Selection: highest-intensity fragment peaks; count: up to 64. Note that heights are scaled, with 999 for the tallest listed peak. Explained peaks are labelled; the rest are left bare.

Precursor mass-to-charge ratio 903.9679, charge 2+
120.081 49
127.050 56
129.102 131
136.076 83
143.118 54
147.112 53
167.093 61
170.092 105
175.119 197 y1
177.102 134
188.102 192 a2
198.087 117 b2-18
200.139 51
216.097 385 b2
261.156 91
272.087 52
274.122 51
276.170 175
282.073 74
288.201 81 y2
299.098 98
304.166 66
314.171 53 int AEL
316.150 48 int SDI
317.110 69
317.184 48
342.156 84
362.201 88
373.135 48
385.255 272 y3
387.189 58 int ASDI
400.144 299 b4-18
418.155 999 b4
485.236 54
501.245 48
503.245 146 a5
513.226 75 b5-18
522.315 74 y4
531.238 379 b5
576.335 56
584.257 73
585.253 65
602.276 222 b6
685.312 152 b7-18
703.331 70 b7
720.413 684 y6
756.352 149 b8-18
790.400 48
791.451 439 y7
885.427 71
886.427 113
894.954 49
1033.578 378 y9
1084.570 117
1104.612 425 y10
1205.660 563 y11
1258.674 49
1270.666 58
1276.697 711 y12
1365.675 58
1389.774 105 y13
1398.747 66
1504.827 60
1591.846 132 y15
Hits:
  (+57.02)-SASDIATAELAPTHPIR | 65%
Observed mass: 1805.921 Da

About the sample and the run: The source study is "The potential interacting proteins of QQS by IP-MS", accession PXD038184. Organism: Arabidopsis thaliana. Conditions of this sample: material: anthers; time: flower stage 12-15; extract: immunoprecipitate. Proteins were digested with trypsin. Instrument used: LTQ. Fragmentation used: HCD.